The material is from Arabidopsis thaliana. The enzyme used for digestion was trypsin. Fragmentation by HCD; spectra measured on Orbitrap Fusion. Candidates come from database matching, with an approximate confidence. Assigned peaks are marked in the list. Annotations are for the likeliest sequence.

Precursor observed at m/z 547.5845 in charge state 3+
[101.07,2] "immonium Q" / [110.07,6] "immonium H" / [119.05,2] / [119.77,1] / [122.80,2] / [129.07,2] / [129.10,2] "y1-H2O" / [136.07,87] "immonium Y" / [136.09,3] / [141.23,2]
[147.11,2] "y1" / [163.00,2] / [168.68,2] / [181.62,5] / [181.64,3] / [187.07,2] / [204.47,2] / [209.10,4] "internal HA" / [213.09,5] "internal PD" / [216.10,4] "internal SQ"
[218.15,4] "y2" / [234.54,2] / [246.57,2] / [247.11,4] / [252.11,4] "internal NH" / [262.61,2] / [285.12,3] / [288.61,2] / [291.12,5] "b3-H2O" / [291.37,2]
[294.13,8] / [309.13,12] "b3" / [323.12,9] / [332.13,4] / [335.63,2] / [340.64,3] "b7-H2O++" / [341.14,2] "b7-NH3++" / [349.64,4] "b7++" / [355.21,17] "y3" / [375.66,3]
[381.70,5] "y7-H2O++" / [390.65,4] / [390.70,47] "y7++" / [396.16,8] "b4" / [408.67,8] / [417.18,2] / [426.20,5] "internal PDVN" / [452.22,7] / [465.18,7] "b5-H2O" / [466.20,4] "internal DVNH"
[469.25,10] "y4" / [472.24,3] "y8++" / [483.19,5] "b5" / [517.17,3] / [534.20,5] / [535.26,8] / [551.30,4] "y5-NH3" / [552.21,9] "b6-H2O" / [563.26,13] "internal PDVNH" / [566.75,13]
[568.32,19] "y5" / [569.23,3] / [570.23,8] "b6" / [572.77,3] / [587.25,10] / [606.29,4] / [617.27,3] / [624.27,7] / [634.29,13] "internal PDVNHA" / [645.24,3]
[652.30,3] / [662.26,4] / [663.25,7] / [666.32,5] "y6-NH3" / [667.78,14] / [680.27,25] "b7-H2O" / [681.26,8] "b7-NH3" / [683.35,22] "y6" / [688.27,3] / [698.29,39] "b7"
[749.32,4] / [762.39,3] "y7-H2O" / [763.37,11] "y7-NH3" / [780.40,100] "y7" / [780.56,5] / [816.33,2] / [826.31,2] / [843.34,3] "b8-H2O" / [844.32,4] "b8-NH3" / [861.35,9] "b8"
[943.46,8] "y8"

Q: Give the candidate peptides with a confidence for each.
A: GNHSSSQYPDVNHAK (prob. 99%)

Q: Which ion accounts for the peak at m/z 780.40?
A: m/z 780.40 is identified as y7, representing the last 7 residues (PDVNHAK), charge 1+.

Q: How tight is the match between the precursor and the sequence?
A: Referenced to the computed m/z of 547.5852, the error is -1.4 ppm.

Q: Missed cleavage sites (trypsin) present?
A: Zero.